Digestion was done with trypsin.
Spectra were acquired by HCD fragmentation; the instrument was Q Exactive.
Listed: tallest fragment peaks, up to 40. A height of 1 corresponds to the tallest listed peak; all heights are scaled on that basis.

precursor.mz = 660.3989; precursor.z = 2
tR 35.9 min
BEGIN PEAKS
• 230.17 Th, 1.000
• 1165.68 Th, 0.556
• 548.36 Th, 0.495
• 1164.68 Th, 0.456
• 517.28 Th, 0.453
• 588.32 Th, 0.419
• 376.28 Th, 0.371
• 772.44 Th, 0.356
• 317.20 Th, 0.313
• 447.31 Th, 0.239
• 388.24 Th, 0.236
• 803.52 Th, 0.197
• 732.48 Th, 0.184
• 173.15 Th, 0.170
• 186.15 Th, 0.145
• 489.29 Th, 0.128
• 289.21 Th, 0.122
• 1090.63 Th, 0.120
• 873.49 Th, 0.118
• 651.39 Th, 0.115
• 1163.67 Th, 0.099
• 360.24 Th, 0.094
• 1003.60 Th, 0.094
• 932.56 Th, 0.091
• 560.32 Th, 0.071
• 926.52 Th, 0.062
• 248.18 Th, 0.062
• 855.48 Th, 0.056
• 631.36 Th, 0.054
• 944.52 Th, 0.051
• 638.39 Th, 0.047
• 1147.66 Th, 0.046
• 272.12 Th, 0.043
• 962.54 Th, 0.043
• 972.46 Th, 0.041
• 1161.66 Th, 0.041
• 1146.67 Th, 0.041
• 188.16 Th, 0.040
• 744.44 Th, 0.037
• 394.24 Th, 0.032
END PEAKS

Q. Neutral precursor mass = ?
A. By the relation M = (m/z − 1.00728) × 2, M is 1318.783 Da.

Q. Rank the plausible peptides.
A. [TMT6plex]-SAEAAITAK[TMT6plex]
How sure: high, 99%
Runners-up: n/a

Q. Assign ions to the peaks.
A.
ion	m/z
whole tag	230.17
y3	548.36
b3	517.28
b4	588.32
y1	376.28
b6	772.44
b1	317.20
y2	447.31
b2	388.24
y6	803.52
y5	732.48
a3	489.29
a1	289.21
b7	873.49
precursor-H2O^2+	651.39
a2	360.24
y8	1003.60
y7	932.56
a4	560.32
b8-H2O	926.52
b7-H2O	855.48
b8	944.52
int AEA	272.12
a6	744.44

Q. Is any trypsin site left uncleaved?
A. No missed cleavages.

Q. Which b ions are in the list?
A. b1, b2, b3, b4, b6, b7 and b8.